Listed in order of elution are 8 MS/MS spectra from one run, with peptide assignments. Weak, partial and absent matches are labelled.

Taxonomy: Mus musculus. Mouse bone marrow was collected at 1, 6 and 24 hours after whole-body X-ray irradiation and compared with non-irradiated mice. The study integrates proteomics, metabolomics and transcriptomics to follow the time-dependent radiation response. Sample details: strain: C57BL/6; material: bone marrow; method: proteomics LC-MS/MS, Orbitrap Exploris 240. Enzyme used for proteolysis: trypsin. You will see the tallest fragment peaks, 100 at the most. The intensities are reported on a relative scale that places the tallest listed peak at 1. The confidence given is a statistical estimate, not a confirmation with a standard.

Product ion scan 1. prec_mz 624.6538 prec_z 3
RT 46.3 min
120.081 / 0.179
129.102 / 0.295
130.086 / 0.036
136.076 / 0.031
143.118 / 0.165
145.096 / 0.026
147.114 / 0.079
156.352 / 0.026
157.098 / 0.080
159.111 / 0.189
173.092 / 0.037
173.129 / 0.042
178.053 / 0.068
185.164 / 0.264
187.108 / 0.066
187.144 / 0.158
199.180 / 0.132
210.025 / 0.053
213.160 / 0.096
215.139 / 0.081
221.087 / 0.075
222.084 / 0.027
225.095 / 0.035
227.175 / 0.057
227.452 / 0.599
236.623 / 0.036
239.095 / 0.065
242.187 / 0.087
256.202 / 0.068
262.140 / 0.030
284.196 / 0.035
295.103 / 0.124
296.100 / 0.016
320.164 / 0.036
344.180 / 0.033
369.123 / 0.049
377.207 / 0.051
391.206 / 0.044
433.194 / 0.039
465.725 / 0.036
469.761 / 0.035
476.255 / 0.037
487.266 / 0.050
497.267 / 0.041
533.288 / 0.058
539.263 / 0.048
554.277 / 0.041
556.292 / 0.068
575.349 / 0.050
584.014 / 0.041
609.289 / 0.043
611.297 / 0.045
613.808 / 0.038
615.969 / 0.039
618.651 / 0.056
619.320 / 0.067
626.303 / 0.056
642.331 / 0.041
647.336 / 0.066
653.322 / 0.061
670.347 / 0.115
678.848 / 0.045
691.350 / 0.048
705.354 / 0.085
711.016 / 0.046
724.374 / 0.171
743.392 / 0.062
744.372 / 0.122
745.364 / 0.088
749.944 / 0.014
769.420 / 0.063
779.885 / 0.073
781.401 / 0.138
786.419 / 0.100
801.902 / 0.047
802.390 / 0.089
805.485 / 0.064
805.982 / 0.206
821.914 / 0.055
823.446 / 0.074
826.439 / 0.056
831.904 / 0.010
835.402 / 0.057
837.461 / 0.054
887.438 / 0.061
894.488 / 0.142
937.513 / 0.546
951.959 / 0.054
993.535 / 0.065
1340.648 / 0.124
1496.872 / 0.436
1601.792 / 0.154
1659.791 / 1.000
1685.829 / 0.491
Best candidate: VITAFNDDLNH(cam)LDSLK (low, 45%) / VITAFNDD(cam)LNHLDSLK (very low, 20%)
The peaks do not settle the modification site.
Measured neutral mass: 1870.940 Da
Labelled peaks (first sequence): 120.081 -> Imm-F, 129.102 -> y1-H2O, 130.086 -> y1-NH3, 147.114 -> y1, 185.164 -> a2, 213.160 -> b2, 242.187 -> y2-H2O, 320.164 -> internal-TAF, 556.292 -> y9++, 575.349 -> y5, 613.808 -> y10++, 618.651 -> precursor-H2O+++, 744.372 -> y12++, 769.420 -> y6, 779.885 -> y13++, 1340.648 -> y11, 1659.791 -> y14

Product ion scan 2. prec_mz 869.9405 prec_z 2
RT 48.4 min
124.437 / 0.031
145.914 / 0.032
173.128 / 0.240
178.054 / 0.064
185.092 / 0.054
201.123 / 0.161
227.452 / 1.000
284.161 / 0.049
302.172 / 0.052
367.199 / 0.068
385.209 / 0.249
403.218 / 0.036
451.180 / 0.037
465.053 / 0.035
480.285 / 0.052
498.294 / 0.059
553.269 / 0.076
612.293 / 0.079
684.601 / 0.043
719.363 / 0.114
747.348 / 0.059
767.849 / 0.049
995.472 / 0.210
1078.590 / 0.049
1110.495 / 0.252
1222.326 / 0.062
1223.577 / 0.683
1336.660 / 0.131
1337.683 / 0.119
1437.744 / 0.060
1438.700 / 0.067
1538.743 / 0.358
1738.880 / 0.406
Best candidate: SITTIIDTFH(cam)QYSR (fairly high, 90%)
Chemical formula: C77H119N21O25
Explained intensity: 64%
Bonds covered: 8 of 13
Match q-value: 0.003
Measured neutral mass: 1737.866 Da
Labelled peaks: 173.128 -> a2, 201.123 -> b2, 284.161 -> b3-H2O, 302.172 -> b3, 385.209 -> b4-H2O, 403.218 -> b4, 498.294 -> b5-H2O, 553.269 -> y4, 612.293 -> y9++, 719.363 -> y11++, 747.348 -> y5, 995.472 -> y7, 1110.495 -> y8, 1223.577 -> y9, 1336.660 -> y10, 1538.743 -> y12, 1738.880 -> precursor

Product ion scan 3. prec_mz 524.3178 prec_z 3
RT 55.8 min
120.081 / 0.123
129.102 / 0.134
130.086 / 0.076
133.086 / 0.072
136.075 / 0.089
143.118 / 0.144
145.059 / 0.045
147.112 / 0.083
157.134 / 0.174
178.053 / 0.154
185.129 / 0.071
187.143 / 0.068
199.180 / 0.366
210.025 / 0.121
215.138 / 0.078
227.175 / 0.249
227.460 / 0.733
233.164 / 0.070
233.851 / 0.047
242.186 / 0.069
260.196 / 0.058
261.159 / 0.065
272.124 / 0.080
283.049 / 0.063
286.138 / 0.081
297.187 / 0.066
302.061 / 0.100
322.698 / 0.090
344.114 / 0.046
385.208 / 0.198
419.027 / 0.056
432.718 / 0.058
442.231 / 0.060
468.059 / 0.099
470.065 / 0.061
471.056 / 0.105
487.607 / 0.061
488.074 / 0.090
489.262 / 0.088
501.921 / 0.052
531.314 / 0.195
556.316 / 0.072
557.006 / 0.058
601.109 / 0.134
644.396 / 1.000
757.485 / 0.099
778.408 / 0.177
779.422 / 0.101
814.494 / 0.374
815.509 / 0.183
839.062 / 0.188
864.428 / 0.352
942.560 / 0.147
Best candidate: LLLTSTGAGIID(cam)VIK (medium, 75%)
Measured neutral mass: 1569.932 Da
Labelled peaks: 129.102 -> y1-H2O, 130.086 -> y1-NH3, 147.112 -> y1, 199.180 -> a2, 227.175 -> b2, 242.186 -> y2-H2O, 260.196 -> y2, 322.698 -> y5++, 385.208 -> internal-ID(cam)V, 531.314 -> y4, 644.396 -> y5, 757.485 -> y6, 814.494 -> y7, 942.560 -> y9

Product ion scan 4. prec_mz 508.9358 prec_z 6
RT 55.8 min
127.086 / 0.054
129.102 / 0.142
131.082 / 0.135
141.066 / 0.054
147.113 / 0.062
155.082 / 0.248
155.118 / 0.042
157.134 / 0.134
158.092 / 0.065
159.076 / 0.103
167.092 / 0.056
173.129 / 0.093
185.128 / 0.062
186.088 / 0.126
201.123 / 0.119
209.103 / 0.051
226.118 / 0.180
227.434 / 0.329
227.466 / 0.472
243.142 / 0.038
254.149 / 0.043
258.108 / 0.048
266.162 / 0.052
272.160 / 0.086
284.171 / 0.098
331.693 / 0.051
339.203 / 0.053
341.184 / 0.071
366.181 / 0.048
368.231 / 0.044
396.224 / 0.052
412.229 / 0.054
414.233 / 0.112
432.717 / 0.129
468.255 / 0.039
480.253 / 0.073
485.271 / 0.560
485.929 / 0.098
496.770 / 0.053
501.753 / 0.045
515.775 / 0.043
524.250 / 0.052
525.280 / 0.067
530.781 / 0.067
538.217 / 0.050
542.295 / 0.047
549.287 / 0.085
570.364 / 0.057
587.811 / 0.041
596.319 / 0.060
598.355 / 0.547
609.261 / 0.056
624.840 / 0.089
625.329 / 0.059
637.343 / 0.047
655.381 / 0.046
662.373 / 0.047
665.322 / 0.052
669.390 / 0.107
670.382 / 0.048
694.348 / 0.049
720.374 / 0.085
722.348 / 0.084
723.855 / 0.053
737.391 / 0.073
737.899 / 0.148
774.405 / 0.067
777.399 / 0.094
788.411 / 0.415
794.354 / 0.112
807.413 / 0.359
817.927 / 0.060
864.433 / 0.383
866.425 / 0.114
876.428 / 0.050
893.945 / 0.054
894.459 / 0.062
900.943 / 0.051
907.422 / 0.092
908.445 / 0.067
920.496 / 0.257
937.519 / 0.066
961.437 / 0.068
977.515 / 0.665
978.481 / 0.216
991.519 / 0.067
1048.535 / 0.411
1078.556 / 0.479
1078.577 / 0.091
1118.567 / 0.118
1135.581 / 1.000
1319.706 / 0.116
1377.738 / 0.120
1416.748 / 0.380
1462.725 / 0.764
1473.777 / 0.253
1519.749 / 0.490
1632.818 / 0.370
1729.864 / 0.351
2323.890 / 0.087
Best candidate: KVADALANAAGHLDDLPGALSALSDLH(cam)AHK (low, 45%) / KVADALANAAGHLDDLPGALSALSDLHAH(cam)K (very low, 25%)
The peaks do not settle the modification site.
Measured neutral mass: 3047.571 Da
Labelled peaks (first sequence): 127.086 -> internal-PG-CO, 129.102 -> y1-H2O, 131.082 -> internal-SA-CO, 141.066 -> internal-SA-H2O, 147.113 -> y1, 155.082 -> internal-PG, 157.134 -> internal-AL-CO, 158.092 -> internal-AN-CO, 159.076 -> internal-SA, 173.129 -> internal-LS-CO, 185.128 -> internal-AL, 186.088 -> internal-AN, 201.123 -> internal-LS, 209.103 -> internal-AH, 226.118 -> internal-PGA, 243.142 -> b5++, 254.149 -> internal-ALS-H2O, 258.108 -> internal-ADA, 266.162 -> y2-H2O, 272.160 -> internal-ALS, 284.171 -> y2, 331.693 -> y5++, 339.203 -> internal-LPGA, 396.224 -> b4-H2O, 414.233 -> b4, 432.717 -> y7++, 480.253 -> y8-H2O++, 485.271 -> b5, 515.775 -> y9-H2O++, 549.287 -> y4, 570.364 -> a6, 598.355 -> b6, 624.840 -> y11++, 662.373 -> y5, 669.390 -> b7, 737.391 -> y14++, 777.399 -> y6, 788.411 -> b16++, 864.433 -> y7, 977.515 -> y8, 1118.567 -> y10-NH3, 1135.581 -> y10, 1319.706 -> y12, 1462.725 -> b15, 1473.777 -> y14, 1729.864 -> b18

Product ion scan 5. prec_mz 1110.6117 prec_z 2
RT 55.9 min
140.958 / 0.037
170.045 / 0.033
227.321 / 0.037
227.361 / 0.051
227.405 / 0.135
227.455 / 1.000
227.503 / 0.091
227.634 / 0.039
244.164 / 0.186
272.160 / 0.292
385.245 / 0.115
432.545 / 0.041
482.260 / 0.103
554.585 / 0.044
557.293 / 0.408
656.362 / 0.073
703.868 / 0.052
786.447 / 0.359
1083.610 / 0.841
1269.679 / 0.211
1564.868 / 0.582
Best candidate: (cam)-TLLGDVPVVADPTVPNVTVTR (very low, 35%)
Measured neutral mass: 2219.209 Da
Labelled peaks: 244.164 -> a2, 272.160 -> b2, 385.245 -> b3, 482.260 -> internal-PVVAD, 557.293 -> b5, 656.362 -> b6, 786.447 -> y7, 1083.610 -> y10, 1269.679 -> y12, 1564.868 -> y15

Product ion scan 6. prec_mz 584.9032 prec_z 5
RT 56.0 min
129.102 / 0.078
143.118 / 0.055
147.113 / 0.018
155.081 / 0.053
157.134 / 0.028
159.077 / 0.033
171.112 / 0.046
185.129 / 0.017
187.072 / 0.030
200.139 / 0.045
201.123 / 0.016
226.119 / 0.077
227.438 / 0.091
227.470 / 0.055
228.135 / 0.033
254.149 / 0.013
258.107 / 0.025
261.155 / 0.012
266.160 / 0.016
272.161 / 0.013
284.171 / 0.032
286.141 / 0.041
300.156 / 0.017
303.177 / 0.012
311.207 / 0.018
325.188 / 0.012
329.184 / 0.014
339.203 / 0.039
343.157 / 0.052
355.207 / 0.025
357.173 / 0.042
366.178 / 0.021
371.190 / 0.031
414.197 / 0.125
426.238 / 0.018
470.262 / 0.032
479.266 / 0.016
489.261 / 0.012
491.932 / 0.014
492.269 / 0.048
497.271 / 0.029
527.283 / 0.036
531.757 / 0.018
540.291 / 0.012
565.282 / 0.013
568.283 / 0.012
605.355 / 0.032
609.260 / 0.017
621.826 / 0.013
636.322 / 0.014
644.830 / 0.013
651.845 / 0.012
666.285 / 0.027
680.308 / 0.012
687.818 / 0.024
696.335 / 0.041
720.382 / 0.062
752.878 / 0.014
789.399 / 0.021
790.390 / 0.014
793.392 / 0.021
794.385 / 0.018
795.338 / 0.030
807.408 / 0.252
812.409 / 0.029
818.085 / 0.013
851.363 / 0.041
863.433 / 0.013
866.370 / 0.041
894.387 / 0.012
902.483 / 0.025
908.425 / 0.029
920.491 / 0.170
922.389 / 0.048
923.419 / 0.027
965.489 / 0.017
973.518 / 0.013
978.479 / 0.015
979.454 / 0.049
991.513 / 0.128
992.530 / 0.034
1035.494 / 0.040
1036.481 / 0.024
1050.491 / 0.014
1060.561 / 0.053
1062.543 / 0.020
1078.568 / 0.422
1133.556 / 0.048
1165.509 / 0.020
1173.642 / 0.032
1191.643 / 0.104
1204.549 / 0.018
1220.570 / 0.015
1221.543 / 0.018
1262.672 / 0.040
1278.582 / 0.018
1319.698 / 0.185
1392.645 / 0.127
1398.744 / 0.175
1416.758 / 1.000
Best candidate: VADALANAAGH(cam)LDDLPGALSALSDLHAHK (very low, 25%) / VADALANAAGHLDD(cam)LPGALSALSDLHAHK (very low, 15%) / VADALANAAGHLD(cam)DLPGALSALSDLHAHK (very low, 15%) / (cam)-VADALANAAGHLDDLPGALSALSDLHAHK (very low, 10%)
The peaks do not settle the modification site.
Measured neutral mass: 2919.480 Da
Labelled peaks (first sequence): 129.102 -> y1-H2O, 143.118 -> a2, 147.113 -> y1, 155.081 -> internal-PG, 157.134 -> internal-AL-CO, 159.077 -> internal-SA, 171.112 -> b2, 185.129 -> internal-AL, 187.072 -> internal-AD, 201.123 -> internal-LS, 226.119 -> internal-PGA, 254.149 -> internal-ALS-H2O, 258.107 -> internal-ADA, 266.160 -> y2-H2O, 272.161 -> internal-ALS, 284.171 -> y2, 286.141 -> b3, 300.156 -> internal-DAL, 303.177 -> y5++, 329.184 -> a4, 339.203 -> internal-LPGA, 355.207 -> y3, 357.173 -> b4, 366.178 -> internal-DLH, 371.190 -> internal-ADAL, 470.262 -> b5, 492.269 -> y4, 497.271 -> internal-PGALSA, 605.355 -> y5, 651.845 -> y13-NH3++, 687.818 -> b14-NH3++, 696.335 -> b14++, 720.382 -> y6, 752.878 -> b15++, 789.399 -> y7-H2O, 790.390 -> y7-NH3, 807.408 -> y7, 902.483 -> y8-H2O, 920.491 -> y8, 965.489 -> b20++, 973.518 -> y9-H2O, 991.513 -> y9, 1060.561 -> y10-H2O, 1062.543 -> y20++, 1078.568 -> y10, 1173.642 -> y11-H2O, 1191.643 -> y11, 1262.672 -> y12, 1319.698 -> y13, 1398.744 -> y14-H2O, 1416.758 -> y14

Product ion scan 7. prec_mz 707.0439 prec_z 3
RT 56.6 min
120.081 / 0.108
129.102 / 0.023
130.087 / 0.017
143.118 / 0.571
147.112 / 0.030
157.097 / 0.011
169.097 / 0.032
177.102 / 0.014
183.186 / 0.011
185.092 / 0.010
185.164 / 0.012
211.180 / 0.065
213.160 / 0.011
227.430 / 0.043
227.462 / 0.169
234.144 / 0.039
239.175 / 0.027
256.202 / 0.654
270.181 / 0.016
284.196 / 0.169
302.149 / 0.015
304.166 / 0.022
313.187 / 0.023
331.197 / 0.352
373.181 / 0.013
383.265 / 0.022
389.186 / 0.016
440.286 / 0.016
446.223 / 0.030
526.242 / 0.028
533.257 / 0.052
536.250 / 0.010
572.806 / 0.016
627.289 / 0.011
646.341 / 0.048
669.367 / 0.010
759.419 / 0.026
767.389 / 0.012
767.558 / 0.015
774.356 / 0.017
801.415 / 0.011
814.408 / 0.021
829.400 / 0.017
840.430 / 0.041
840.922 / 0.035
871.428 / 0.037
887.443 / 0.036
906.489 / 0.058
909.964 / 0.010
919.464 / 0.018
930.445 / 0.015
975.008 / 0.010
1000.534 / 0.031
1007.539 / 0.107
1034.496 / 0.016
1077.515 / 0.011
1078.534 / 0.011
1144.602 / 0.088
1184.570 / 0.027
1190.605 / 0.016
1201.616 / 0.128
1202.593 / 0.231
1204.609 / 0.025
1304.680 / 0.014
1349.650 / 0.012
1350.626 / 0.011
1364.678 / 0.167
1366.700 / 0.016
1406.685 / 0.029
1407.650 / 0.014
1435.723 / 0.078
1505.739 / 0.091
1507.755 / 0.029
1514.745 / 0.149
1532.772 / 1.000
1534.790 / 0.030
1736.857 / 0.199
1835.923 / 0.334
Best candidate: (cam)-LIVGFPAYGHTFILSDPSK (fairly high, 85%)
Chemical formula: C101H151N23O27
Explained intensity: 79%
Bonds covered: 18 of 18
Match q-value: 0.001
Measured neutral mass: 2118.110 Da
Labelled peaks: 120.081 -> Imm-F, 129.102 -> y1-H2O, 130.087 -> y1-NH3, 143.118 -> a1, 147.112 -> y1, 157.097 -> y3-H2O++, 169.097 -> internal-PA, 185.092 -> internal-PS, 185.164 -> internal-IV-CO, 213.160 -> internal-IV, 234.144 -> y2, 256.202 -> a2, 270.181 -> internal-IVG, 284.196 -> b2, 302.149 -> internal-GFP, 304.166 -> internal-VGF, 313.187 -> y3-H2O, 331.197 -> y3, 383.265 -> b3, 440.286 -> b4, 446.223 -> y4, 526.242 -> internal-PAYGH, 533.257 -> y5, 572.806 -> y10++, 627.289 -> internal-PAYGHT, 646.341 -> y6, 759.419 -> y7, 840.430 -> y15++, 906.489 -> y8, 909.964 -> y17-NH3++, 975.008 -> y18++, 1007.539 -> y9, 1144.602 -> y10, 1201.616 -> y11, 1364.678 -> y12, 1435.723 -> y13, 1514.745 -> y14-H2O, 1532.772 -> y14, 1736.857 -> y16, 1835.923 -> y17

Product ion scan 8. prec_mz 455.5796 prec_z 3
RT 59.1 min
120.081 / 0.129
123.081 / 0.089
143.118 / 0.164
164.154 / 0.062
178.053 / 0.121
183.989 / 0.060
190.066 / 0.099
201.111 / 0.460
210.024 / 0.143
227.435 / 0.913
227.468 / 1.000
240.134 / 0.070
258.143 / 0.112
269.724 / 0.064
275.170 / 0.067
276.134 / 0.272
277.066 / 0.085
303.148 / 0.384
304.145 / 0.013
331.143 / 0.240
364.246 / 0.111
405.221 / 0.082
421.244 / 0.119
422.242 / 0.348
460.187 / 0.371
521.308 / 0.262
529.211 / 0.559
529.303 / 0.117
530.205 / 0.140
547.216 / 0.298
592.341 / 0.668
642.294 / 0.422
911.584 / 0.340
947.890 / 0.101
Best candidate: (cam)-C(cam)IESLIAVFQK (medium, 75%)
Measured neutral mass: 1363.717 Da
Labelled peaks: 120.081 -> Imm-F, 190.066 -> a1, 258.143 -> y2-NH3, 275.170 -> y2, 276.134 -> internal-FQ, 303.148 -> a2, 331.143 -> b2, 405.221 -> y3-NH3, 422.242 -> y3, 460.187 -> b3, 521.308 -> y4, 529.211 -> b4-H2O, 547.216 -> b4, 592.341 -> y5, 642.294 -> b5-H2O